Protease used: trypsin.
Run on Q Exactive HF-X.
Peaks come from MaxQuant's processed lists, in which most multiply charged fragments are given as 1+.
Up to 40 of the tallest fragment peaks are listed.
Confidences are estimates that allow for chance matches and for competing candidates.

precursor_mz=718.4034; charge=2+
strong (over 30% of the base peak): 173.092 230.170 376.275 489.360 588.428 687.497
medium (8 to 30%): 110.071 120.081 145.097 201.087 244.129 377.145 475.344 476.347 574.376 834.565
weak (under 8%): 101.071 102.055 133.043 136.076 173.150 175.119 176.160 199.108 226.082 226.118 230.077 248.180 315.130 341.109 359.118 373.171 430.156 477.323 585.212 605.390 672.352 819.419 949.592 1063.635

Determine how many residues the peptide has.
Residues: 11.

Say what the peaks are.
376.275 → y1
489.360 → y2
588.428 → y3
687.497 → y4
834.565 → y5
949.592 → y6
1063.635 → y7
173.092 → b2
244.129 → b3
373.171 → b4
226.118 → b3-H2O
585.212 → b6-NH3
145.097 → a2
201.087 → internal AE
230.077 → internal ND
315.130 → internal AEN
341.109 → internal END-H2O
359.118 → internal END
377.145 → internal NDF
430.156 → internal AEND
102.055 → immonium E
120.081 → immonium F
230.170 → whole tag

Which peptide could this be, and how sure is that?
TAAENDFVVLK[TMT6plex]
Estimated confidence: secure
Not ruled out: none in contention

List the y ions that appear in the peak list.
y1, y2, y3, y4, y5, y6 and y7.

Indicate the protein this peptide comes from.
Keratin, type II cytoskeletal 4 (KRT4, P19013), residues 235 to 245.

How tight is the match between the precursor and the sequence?
Taking 718.4033 as the calculated m/z, the error equals +0.1 ppm.